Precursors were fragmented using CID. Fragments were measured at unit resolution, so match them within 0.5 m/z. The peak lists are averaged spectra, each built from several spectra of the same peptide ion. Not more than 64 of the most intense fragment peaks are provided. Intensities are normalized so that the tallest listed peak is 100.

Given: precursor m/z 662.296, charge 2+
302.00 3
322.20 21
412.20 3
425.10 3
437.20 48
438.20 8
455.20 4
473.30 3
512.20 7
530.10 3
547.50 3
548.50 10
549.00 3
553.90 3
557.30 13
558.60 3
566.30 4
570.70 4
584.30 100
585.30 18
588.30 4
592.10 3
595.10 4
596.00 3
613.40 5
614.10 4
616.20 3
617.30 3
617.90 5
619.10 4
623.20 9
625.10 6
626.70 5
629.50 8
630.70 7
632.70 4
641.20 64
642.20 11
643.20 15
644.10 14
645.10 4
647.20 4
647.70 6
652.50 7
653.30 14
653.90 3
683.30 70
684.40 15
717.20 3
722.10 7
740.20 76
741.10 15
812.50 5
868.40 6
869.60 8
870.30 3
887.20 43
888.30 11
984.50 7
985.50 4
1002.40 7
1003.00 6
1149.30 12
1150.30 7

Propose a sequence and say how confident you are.
Q[-17.0265]VEDGEVFDFR
Certainty: 99%
Lower-ranked matches: none

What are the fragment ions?
y4 at 584.30, b7 at 740.20, y5 at 683.30, b6 at 641.20, y3 at 437.20, b8 at 887.20, y2 at 322.20, y4 13C at 585.30, b7 13C at 741.10, y5 13C at 684.40, precursor-H2O 2+ at 653.30, y9 2+ at 557.30, b8 13C at 888.30, b6 13C at 642.20, b6-H2O at 623.20, y7 at 869.60, b9 at 1002.40, b5 at 512.20, y6 at 812.50, b4 at 455.20, y4-H2O at 566.30, b8-NH3 at 870.30

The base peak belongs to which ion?
m/z 584.30 is y4: the last 4 residues (FDFR), charge 1+.

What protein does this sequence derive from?
Nck-associated protein 1 (Nckap1, P55161), residues 474 to 484.